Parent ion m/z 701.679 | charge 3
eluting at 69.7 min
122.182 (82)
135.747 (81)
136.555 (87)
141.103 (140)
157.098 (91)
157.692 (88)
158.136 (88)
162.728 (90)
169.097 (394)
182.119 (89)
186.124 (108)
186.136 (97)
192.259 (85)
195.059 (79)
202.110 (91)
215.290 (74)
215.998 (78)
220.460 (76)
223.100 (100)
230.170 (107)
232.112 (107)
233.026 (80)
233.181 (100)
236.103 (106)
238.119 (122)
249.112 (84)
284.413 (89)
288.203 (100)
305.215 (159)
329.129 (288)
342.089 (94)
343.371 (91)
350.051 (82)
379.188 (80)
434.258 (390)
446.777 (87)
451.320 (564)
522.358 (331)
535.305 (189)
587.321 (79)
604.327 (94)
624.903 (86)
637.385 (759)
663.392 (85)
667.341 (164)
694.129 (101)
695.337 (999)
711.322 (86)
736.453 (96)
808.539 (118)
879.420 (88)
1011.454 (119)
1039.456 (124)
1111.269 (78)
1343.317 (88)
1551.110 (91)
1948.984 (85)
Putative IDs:
- [TMTpro]-ETC[Carbamidomethyl]PSC[Carbamidomethyl]PAC[Carbamidomethyl]VDAK[TMTpro]: 99%
Modified residues: a TMTpro tag on the N-terminus, carbamidomethylation on C3, carbamidomethylation on C6, carbamidomethylation on C9 and a TMTpro tag on K13; Calculated mass: 2102.0092 Da; Intensity explained: 56%; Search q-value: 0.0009; Neutral mass: 2102.015 Da; Residues whose order the peaks leave open: P4-S5, P7-C9
Labelled peaks: 695.337 b3 | 637.385 y3 | 451.320 y1 | 169.097 internal PA | 434.258 b1 | 522.358 y2 | 329.129 internal C[Carbamidomethyl]PA | 535.305 b2 | 667.341 a3 | 305.215 tag ion | 141.103 internal PA-CO | 1039.456 b6 | 1011.454 a6 | 736.453 y4 | 879.420 b5

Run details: This one is from Rattus norvegicus. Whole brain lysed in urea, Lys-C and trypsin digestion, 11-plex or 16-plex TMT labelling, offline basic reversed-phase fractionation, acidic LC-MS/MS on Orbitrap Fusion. Protein digestion was performed with trypsin. Recorded with HCD fragmentation (instrument: Orbitrap Fusion).